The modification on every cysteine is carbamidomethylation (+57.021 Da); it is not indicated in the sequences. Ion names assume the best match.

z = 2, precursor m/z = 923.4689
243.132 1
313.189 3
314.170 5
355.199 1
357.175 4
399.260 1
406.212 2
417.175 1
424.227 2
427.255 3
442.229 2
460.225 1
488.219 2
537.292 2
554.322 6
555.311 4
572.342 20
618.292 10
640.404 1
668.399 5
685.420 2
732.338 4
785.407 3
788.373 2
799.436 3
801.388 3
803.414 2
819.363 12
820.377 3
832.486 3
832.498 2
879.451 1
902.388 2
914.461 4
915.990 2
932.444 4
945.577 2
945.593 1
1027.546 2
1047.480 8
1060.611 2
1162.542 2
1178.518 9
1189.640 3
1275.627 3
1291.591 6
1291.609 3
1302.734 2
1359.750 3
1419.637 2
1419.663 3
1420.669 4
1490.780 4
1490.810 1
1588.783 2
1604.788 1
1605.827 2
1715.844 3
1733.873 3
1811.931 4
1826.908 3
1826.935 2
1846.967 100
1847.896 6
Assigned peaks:
| m/z | ion |
|---|---|
| 406.212 | y3 |
| 618.292 | y5 |
| 732.338 | y6 |
| 819.363 | y7 |
| 932.444 | y8 |
| 1047.480 | y9 |
| 1178.518 | y10 |
| 1291.609 | y11 |
| 1419.663 | y12 |
| 243.132 | b2 |
| 314.170 | b3 |
| 427.255 | b4 |
| 555.311 | b5 |
| 668.399 | b6 |
| 799.436 | b7 |
| 914.461 | b8 |
| 1027.546 | b9 |
| 399.260 | a4 |
| 640.404 | a6 |
| 313.189 | internal ALQ |
| 442.229 | internal EALQ |
| 488.219 | internal QLMD |
| 1420.669 | y12 isotope |
Peptide: IEALQLMDLSNPDQMK
P(correct): 0.99
Mods: none | Chemical formula: C78H132N20O27S2 | Mass error: +11.9 ppm | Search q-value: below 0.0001 | Neutral mass: 1844.923 Da | Residues the ladder does not order: I1-E2, P12-D13, Q14-K16

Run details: The specimen is from Chryseobacterium nematophagum. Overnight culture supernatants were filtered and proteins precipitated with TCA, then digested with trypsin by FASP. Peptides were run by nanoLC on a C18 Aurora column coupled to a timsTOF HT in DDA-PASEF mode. Experimental condition: material: culture supernatant (secreted proteins); genotype: wild type; time: overnight culture; extract: TCA precipitation. Proteins were subjected to digestion with trypsin. Spectrometer: timsTOF HT.